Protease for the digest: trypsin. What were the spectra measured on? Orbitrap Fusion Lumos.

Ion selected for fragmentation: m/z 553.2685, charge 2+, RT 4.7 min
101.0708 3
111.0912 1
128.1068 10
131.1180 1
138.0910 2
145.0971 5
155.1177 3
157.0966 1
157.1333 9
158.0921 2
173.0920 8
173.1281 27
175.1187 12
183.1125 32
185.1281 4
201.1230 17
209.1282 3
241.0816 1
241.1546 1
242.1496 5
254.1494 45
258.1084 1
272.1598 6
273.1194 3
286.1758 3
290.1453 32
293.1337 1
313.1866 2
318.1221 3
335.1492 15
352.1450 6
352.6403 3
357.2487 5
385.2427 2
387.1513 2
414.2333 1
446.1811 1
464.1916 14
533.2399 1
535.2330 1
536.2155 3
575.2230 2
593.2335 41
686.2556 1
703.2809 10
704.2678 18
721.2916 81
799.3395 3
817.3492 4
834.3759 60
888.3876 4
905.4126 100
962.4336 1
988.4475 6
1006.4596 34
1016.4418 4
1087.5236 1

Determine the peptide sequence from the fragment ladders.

Precursor record: m/z 553.2685 | charge 2+ | neutral mass 1104.522 Da.

y series, C-terminal end first, starting from the mass of water plus a proton (19.018):
y1 175.1187: +156.1009 = R
y2 335.1492: +160.0305 = C(+57.02)
y3 464.1916: +129.0424 = E
y4 593.2335: +129.0419 = E
y5 721.2916: +128.0581 = Q
y6 834.3759: +113.0843 = L/I
y7 905.4126: +71.0367 = A
y8 1006.4596: +101.0470 = T
From the final y ion to the whole peptide (MH+): 99.07 = V

The b series is read from the N-terminus and starts from a proton (1.007):
b2 201.1230: +200.1157 = maybe L/I + S, or T + V; order not shown
b3 272.1598: +71.0368 = A
b4 385.2427: +113.0829 = L/I

The matched peptide is VTALQEEC[+57.0215]R, calculated mass 1104.523 Da. Note that the steps do not separate L from I.

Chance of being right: 99%
Peak labels:
905.4126,y_7
721.2916,y_5
834.3759,y_6
254.1494,b_3-H2O
593.2335,y_4
1006.4596,y_8
183.1125,b_2-H2O
173.1281,a_2
704.2678,y_5-NH3
201.1230,b_2
335.1492,y_2
464.1916,y_3
175.1187,y_1
703.2809,y_5-H2O
157.1333,int(AL-CO)
173.0920,int(TA)
272.1598,b_3
352.1450,y_5-H2O^2
988.4475,y_8-H2O
357.2487,a_4
145.0971,int(TA-CO)
242.1496,int(LQ)
888.3876,y_7-NH3
185.1281,int(AL)
817.3492,y_6-NH3
318.1221,y_2-NH3
286.1758,int(TAL)
101.0708,immonium Q
352.6403,y_5-NH3^2
575.2230,y_4-H2O
385.2427,b_4
158.0921,y_1-NH3
387.1513,int(QEE)
313.1866,int(ALQ)
414.2333,int(TALQ)
446.1811,y_3-H2O
258.1084,int(QE)